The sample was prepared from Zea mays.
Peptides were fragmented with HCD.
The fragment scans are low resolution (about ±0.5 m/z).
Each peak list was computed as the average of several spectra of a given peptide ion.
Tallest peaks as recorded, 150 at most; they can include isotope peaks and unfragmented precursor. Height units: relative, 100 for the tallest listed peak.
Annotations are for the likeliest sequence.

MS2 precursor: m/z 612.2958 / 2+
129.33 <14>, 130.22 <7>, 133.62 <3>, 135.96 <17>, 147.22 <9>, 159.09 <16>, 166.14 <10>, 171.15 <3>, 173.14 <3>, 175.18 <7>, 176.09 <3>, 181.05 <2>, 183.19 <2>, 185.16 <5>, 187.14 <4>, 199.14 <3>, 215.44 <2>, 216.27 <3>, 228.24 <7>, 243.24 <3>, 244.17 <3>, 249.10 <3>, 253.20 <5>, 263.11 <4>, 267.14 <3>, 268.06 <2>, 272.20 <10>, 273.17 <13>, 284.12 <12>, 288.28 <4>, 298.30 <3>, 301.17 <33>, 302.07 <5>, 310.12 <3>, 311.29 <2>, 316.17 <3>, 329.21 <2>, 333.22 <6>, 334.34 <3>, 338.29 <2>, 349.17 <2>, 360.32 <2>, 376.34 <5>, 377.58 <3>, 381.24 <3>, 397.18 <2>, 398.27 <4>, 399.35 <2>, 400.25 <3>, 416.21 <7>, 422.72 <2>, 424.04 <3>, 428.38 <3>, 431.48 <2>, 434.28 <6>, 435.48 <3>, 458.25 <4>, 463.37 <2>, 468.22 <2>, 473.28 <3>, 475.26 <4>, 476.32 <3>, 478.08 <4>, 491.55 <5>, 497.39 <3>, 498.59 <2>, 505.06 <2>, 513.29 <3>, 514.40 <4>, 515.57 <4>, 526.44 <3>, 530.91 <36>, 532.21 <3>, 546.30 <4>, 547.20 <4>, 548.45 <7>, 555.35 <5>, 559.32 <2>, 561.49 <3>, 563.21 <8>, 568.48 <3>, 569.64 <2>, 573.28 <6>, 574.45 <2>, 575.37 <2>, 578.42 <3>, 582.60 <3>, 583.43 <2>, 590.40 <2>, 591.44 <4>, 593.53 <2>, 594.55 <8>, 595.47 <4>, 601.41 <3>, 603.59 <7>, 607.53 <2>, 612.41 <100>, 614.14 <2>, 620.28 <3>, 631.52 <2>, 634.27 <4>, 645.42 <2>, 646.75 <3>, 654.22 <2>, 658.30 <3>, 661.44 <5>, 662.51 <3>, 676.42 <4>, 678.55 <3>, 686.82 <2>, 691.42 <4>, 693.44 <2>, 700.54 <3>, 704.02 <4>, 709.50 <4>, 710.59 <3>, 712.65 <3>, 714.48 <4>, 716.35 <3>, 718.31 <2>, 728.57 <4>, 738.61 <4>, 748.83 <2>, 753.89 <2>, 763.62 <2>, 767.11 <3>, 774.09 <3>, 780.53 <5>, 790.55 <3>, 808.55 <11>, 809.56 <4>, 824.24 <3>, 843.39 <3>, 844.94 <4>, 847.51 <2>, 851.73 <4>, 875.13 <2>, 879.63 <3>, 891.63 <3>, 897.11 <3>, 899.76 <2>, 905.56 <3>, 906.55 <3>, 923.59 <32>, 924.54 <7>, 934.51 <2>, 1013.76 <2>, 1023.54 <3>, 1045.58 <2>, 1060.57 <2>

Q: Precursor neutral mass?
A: Applying (m/z − 1.00728) × 2 yields 1222.577 Da.

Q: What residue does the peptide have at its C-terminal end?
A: Residue: lysine (K).

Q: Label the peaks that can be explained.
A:
  147.22 y1
  333.22 y2
  434.28 y3
  548.45 y4
  661.44 y5
  808.55 y6
  923.59 y7
  530.91 y8++
  301.17 b2
  416.21 b3
  563.21 b4
  676.42 b5
  129.33 y1-H2O
  316.17 y2-NH3
  398.27 b3-H2O
  658.30 b5-H2O
  273.17 a2
  603.59 p-H2O++
  159.09 immonium W
  809.56 y6 iso1
  924.54 y7 iso1

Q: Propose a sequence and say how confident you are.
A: YHDFLNTWK (confident, 99%)

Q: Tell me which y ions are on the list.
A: y1, y2, y3, y4, y5, y6, y7 and y8.